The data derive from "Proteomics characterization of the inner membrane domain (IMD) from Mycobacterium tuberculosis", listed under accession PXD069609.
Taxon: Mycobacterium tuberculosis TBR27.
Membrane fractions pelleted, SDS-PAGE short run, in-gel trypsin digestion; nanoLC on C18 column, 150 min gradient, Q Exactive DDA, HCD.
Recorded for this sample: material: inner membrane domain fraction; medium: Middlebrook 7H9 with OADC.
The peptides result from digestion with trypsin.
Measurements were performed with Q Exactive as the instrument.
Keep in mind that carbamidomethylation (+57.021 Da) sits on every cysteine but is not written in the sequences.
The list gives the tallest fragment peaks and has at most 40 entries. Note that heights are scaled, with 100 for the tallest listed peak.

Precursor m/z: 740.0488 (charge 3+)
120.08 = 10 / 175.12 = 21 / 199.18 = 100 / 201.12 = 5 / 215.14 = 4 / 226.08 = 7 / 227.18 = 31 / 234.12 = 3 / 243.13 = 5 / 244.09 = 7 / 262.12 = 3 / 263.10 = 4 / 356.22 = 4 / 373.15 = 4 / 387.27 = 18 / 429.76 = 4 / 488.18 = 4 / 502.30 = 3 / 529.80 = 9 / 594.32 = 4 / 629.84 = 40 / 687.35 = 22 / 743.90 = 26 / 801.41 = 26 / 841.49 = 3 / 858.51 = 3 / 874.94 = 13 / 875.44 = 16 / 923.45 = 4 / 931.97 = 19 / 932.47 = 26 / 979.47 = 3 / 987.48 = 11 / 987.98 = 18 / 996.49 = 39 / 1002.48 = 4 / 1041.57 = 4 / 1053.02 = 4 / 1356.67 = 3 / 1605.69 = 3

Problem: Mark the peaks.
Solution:
m/z 199.18: a2
m/z 629.84: y11²⁺
m/z 996.49: y17²⁺
m/z 227.18: b2
m/z 743.90: y13²⁺
m/z 932.47: y16²⁺+i
m/z 801.41: y14²⁺
m/z 687.35: y12²⁺
m/z 175.12: y1
m/z 931.97: y16²⁺
m/z 987.98: y17-NH3²⁺
m/z 387.27: y3
m/z 875.44: y15²⁺+i
m/z 874.94: y15²⁺
m/z 987.48: y17-H2O²⁺
m/z 120.08: imm. F
m/z 529.80: y9²⁺
m/z 226.08: internal EN-H2O
m/z 244.09: internal EN
m/z 201.12: internal SL
m/z 243.13: internal IE
m/z 1053.02: y18²⁺
m/z 263.10: internal FD
m/z 215.14: internal IE-CO
m/z 356.22: b3
m/z 594.32: y10²⁺
m/z 429.76: y7²⁺
m/z 1041.57: y9-NH3
m/z 923.45: y16-NH3²⁺
m/z 858.51: y7
m/z 502.30: y4
m/z 841.49: y7-NH3
m/z 1356.67: y12-NH3
m/z 234.12: internal NF-CO
m/z 262.12: internal NF

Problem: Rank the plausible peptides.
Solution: LIENFDIDAEAESLRDVIR
Conf.: high

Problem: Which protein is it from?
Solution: DNA-directed RNA polymerase subunit beta' (rpoC, P9WGY7), residues 264 to 282.

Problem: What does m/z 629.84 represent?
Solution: The identity of the m/z 629.84 peak is y11²⁺: the last 11 residues (AEAESLRDVIR), charge 2+.